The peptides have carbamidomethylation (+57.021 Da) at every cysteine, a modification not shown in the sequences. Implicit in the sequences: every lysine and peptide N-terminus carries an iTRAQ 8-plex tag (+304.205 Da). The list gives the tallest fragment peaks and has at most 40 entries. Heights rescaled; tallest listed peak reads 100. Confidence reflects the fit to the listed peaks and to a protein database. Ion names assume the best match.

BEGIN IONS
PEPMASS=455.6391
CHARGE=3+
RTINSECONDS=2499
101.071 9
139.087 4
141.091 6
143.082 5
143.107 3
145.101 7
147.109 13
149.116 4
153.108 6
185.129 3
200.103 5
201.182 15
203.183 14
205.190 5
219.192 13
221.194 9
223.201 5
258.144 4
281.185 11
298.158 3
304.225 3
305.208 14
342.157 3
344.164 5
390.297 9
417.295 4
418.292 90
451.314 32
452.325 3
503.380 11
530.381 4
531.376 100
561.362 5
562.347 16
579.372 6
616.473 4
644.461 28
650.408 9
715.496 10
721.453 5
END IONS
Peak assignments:
ion	m/z
y1	451.31
y2	579.37
y3	650.41
b1	418.29
b2	531.38
b3	644.46
b4	715.50
y2-H2O	561.36
y2-NH3	562.35
a1	390.30
a2	503.38
internal-AA	143.08
internal-AQ	200.10
Imm-Q	101.07
cleaved tag	305.21
Proposed sequence: LLIAAQK, 65% or ILIAAQK, 35%
The sequence fits with Ile and with Leu.
Precursor neutral mass: 1363.895 Da

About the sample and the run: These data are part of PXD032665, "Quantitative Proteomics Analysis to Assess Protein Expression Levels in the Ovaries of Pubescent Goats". Sampled organism(s): Capra hircus. Sample details: strain: Anhui white goat; material: ovary; itraq mix: prepubertal and pubertal ovaries. Proteins were cut into peptides with trypsin. Run on Q Exactive HF.